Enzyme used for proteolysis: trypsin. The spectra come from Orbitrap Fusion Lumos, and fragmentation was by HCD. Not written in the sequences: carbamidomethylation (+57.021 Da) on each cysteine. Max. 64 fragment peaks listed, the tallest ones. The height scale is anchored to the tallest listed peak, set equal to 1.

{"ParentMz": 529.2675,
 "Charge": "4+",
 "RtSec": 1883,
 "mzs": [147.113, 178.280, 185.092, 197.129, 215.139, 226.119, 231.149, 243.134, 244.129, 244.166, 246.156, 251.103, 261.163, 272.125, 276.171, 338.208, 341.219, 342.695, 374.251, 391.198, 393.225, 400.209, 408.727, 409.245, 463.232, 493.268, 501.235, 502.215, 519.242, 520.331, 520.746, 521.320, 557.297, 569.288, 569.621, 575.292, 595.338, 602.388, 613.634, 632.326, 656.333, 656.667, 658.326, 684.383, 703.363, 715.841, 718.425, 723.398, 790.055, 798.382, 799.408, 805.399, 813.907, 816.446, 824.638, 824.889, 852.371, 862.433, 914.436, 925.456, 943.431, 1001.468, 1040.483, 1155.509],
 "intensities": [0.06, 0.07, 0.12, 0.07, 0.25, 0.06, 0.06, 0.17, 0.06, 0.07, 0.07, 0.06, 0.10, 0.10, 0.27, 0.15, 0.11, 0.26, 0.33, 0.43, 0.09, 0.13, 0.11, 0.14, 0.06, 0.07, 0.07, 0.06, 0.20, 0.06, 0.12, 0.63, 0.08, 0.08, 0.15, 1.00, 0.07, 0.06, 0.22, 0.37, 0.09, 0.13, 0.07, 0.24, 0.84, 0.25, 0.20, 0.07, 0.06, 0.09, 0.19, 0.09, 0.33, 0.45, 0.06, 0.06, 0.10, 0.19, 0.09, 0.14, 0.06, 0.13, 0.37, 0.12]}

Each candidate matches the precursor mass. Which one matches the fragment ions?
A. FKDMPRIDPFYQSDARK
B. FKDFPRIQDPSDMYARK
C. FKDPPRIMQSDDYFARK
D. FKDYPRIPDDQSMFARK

C (FKDPPRIMQSDDYFARK). How many b and y ions does each candidate match? 8 for A, 8 for B, 22 for C and 10 for D.

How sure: high, 99%
Identified fragments: 147.113 y(1), 244.129 internal-KD, 261.163 y(4)^2+, 276.171 b(2), 342.695 y(5)^2+, 374.251 y(3), 391.198 b(3), 400.209 y(6)^2+, 493.268 b(8)^2+, 501.235 y(8)^2+, 521.320 y(4), 557.297 b(9)^2+, 575.292 y(14)^3+, 595.338 internal-PPRIM, 613.634 y(15)^3+, 656.333 y(16)^3+, 656.667 y(16)^3+ iso1, 658.326 b(11)^2+, 684.383 y(5), 715.841 b(12)^2+, 723.398 b(6)-H2O, 799.408 y(6), 805.399 y(13)-NH3^2+, 813.907 y(13)^2+, 862.433 y(14)^2+, 914.436 y(7), 1001.468 y(8)